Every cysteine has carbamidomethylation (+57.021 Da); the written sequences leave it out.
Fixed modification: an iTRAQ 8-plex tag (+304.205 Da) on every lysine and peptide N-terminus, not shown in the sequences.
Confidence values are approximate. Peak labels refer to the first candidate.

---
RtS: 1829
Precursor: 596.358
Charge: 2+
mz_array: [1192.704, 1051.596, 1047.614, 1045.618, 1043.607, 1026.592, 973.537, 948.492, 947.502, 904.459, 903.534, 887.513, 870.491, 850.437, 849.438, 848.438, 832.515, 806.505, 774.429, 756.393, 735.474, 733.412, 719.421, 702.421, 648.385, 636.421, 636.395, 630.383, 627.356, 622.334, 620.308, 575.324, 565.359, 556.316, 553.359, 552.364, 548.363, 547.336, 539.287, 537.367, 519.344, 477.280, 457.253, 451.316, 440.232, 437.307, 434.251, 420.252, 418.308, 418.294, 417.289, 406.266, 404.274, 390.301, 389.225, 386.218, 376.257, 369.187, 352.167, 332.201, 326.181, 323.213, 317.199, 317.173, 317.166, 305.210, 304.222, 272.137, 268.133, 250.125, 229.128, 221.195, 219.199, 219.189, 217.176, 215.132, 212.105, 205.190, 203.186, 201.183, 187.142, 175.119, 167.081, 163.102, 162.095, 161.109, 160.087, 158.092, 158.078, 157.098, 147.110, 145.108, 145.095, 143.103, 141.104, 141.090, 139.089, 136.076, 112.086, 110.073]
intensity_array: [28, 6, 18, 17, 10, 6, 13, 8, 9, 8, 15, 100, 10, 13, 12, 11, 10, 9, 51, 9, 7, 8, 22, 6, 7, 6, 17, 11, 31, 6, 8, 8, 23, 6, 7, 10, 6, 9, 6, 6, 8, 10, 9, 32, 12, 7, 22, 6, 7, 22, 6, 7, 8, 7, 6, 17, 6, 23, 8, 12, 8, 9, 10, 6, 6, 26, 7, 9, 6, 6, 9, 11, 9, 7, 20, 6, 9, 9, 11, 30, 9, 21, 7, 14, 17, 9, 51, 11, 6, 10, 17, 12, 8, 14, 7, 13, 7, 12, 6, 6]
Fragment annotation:
175.12 → y1
386.22 → y3
457.25 → y4
229.13 → y4^2
556.32 → y5
627.36 → y6
774.43 → y7
418.29 → b1
565.36 → b2
636.40 → b3
735.47 → b4
806.51 → b5
158.09 → y1-NH3
272.14 → y2-NH3
369.19 → y3-NH3
440.23 → y4-NH3
539.29 → y5-NH3
390.30 → a1
537.37 → a2
112.09 → imm(R-NH3)
305.21 → tag ion
Best hit: LFAVAPNR, probability 0.99
Modified residues: only the fixed ones; Calculated mass: 1190.7078 Da; Intensity explained: 26%; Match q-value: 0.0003; Protein match: Collagen alpha-2(VI) chain (Col6a2, Q02788); Protein positions: 202-209

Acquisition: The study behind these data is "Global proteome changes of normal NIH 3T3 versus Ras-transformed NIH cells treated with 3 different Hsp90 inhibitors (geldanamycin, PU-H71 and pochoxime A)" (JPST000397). Sample origin: Mus musculus. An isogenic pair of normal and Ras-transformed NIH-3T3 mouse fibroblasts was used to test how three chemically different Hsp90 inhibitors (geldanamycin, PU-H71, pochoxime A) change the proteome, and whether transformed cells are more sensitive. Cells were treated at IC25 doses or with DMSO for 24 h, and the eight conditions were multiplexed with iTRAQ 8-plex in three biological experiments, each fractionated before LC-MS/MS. Sample details: material: cultured fibroblast cells; time: 24 h treatment; medium: DMEM with 10% fetal bovine serum; mixed in run: normal NIH-3T3 and Ras-transformed NIH-3T3 cells treated with vehicle (DMSO), geldanamycin, PU-H71 or pochoxime A. The enzyme used for digestion was trypsin. Acquisition instrument: TripleTOF 5600.